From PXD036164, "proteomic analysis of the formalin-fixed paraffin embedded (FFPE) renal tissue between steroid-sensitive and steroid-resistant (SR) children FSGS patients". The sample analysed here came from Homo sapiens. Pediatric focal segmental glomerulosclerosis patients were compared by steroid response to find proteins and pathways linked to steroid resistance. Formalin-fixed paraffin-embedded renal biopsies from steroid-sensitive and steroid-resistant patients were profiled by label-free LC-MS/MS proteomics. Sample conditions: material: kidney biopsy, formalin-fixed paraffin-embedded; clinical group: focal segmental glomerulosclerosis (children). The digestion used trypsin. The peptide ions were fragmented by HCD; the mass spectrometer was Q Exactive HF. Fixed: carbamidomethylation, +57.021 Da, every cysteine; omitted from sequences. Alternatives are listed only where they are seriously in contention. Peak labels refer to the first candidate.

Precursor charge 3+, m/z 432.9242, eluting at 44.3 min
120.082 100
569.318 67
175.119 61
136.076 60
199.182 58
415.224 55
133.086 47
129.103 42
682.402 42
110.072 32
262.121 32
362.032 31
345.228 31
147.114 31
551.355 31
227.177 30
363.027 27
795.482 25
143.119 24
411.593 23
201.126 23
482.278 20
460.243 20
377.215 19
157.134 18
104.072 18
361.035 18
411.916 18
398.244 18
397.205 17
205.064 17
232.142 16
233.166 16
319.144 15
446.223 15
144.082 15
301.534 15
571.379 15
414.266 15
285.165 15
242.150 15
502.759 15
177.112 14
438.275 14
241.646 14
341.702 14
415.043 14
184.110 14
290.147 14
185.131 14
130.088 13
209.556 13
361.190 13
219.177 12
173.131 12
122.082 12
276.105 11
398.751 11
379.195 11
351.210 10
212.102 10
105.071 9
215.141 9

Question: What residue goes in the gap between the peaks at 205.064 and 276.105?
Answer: Gap: 71.041 | Match: alanine (A) | Residue mass: 71.037

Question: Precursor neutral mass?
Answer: 1295.751 Da, obtained as 3 × (m/z − 1.00728).

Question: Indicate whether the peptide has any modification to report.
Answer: Yes, the peptide carries oxidation on M1.

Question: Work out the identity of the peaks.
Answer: 569.318 = y5, 175.119 = y1, 682.402 = y6, 110.072 = immonium H, 345.228 = y3, 551.355 = b6-CH4SO, 795.482 = y7, 482.278 = y4, 398.244 = y7++, 205.064 = b2, 232.142 = y2, 285.165 = y5++, 242.150 = internal-GAL, 438.275 = b5-CH4SO, 241.646 = y4++, 341.702 = y6++, 276.105 = b3

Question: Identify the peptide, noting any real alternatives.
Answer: M(+15.99)GALLLLSHLGR
Certainty: high, 99%
Competing matches: none

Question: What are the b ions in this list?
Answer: b2 and b3.

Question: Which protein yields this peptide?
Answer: Solute carrier family 22 member 12 (SLC22A12, Q96S37), residues 394 to 405.